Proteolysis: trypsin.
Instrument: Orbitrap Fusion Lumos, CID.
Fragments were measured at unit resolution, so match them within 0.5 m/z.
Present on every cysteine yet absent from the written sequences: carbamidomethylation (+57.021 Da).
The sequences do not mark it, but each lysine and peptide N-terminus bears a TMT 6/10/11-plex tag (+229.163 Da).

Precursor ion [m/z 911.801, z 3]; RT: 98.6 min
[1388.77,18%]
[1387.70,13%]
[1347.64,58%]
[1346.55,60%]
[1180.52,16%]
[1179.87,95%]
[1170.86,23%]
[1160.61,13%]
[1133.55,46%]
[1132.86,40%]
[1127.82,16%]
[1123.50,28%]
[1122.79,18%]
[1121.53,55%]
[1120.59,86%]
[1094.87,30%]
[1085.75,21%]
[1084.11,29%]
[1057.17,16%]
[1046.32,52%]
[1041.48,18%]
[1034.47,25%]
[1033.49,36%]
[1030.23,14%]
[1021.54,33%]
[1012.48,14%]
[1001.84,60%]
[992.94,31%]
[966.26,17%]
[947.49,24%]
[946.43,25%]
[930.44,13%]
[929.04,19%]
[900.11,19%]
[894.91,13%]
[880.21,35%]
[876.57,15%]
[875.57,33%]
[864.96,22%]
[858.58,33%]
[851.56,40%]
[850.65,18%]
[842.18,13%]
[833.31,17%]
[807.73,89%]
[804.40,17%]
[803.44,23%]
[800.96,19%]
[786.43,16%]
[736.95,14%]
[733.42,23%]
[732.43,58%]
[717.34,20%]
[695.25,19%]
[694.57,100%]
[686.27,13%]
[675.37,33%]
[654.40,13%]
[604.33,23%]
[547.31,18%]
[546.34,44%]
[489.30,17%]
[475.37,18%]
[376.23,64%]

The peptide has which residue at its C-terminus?
Residue: lysine (K).

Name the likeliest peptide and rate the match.
SDDGLSAASSPEPGTSELAGEGLK (prob. 99%)

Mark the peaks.
376.23,y1
489.30,y2
546.34,y3
675.37,y4
732.43,y5
803.44,y6
1387.70,y12
694.57,y12++
807.73,y14++
894.91,y16++
930.44,y17++
604.33,b4
717.34,b5
946.43,b8
1033.49,b9
1120.59,b10
1346.55,b12
966.26,b18++
1001.84,b19++
1030.23,b20++
1094.87,b21++
1123.50,b22++
1179.87,b23++
786.43,y6-NH3 or b6-H2O
733.42,y5 13C
1034.47,b9 13C
1121.53,b10 13C
1347.64,b12 13C

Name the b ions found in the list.
b4, b5, b8, b9, b10, b12, b18, b19, b20, b21, b22 and b23.

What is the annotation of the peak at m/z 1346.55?
m/z 1346.55 is b12: the first 12 residues (SDDGLSAASSPE), charge 1+.

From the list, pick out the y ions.
y1, y2, y3, y4, y5, y6, y12, y14, y16 and y17.